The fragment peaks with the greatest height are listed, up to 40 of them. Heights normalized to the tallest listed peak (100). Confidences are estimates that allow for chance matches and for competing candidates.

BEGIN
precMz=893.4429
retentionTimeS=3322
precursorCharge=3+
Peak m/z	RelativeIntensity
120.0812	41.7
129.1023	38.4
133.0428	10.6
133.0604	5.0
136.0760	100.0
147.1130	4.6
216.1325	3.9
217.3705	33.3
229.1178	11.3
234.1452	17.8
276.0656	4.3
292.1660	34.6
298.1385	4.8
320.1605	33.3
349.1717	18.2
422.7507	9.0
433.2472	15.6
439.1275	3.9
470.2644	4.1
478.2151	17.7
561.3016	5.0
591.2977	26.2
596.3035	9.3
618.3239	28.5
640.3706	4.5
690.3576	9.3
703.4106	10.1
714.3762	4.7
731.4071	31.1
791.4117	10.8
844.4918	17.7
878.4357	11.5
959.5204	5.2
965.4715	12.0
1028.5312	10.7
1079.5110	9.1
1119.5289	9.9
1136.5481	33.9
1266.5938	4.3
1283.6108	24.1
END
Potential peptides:
1. (cam)-VYLQGLIDC(cam)YLFGNSSTVLEDSK | 0.70
Peak annotations: 136.0760 imm(Y) | 120.0812 imm(F) | 129.1023 a1 | 292.1660 a2 | 1136.5481 y11 | 320.1605 b2 | 731.4071 b6 | 618.3239 b5 | 591.2977 y5 | 1283.6108 y12 | 349.1717 y3 | 234.1452 y2 | 478.2151 y4 | 844.4918 b7 | 433.2472 b3 | 965.4715 y9 | 878.4357 y8 | 229.1178 internal-ID | 791.4117 y7 | 133.0428 imm(C(cam)) | 703.4106 a6 | 690.3576 y6 | 1079.5110 y10 | 959.5204 b8 | 561.3016 b4 | 714.3762 b6-NH3 | 147.1130 y1 | 1266.5938 y12-NH3 | 276.0656 internal-DC(cam) | 216.1325 y2-H2O | 439.1275 internal-DC(cam)Y

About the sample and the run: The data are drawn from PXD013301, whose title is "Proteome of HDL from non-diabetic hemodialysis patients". The sample originates from Homo sapiens. The sample: material: HDL from plasma; clinical group: hemodialysis, non-diabetic. Protein digestion was performed with trypsin. Instrument used: Q Exactive.